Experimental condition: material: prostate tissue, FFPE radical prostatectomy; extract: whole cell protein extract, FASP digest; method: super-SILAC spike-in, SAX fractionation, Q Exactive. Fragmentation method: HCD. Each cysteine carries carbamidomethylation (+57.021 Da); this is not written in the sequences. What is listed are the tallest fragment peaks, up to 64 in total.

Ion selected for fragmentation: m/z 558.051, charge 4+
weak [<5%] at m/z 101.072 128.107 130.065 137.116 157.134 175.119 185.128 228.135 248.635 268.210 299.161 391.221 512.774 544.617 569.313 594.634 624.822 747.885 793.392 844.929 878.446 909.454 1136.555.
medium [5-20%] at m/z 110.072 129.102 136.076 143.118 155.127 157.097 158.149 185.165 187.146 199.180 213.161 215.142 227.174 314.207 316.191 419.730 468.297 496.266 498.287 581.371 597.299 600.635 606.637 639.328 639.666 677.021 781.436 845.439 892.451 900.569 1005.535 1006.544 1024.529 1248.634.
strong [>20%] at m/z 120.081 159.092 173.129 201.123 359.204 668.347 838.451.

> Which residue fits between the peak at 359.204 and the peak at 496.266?
The two peaks differ by 137.062; this matches histidine (H), residue mass 137.059.

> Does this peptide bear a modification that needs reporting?
Nope.

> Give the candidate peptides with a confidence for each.
1. SLLVQGHVEELWGLATHPSR [99%]

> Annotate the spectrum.
101.072 is Imm-Q, 110.072 is Imm-H, 157.134 is int. LA-CO, 159.092 is Imm-W, 173.129 is a2+, 175.119 is y1+, 185.128 is int. LA, 185.165 is int. LV-CO, 199.180 is int. LL-CO, 201.123 is b2+, 213.161 is int. LV, 227.174 is int. LL, 228.135 is int. VQ, 248.635 is y4++, 299.161 is y5++, 314.207 is b3+, 359.204 is y3+, 391.221 is y7++, 419.730 is y8++, 496.266 is y4+, 512.774 is y9++, 544.617 is y14+++, 569.313 is y10++, 597.299 is y5+, 624.822 is y11-H2O++, 639.328 is y17+++, 639.666 is y17+++ isotope, 668.347 is y6+, 677.021 is y18+++, 747.885 is y13++, 781.436 is y7+, 838.451 is y8+, 844.929 is y15++, 1024.529 is y9+, 1248.634 is y11-H2O+

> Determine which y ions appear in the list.
y1, y3, y4, y5, y6, y7, y8, y9, y10, y13, y14, y15, y17 and y18.

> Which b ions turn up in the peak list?
b2 and b3.

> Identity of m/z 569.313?
m/z 569.313 is due to y10++, that is, the last 10 residues (LWGLATHPSR), charge 2+.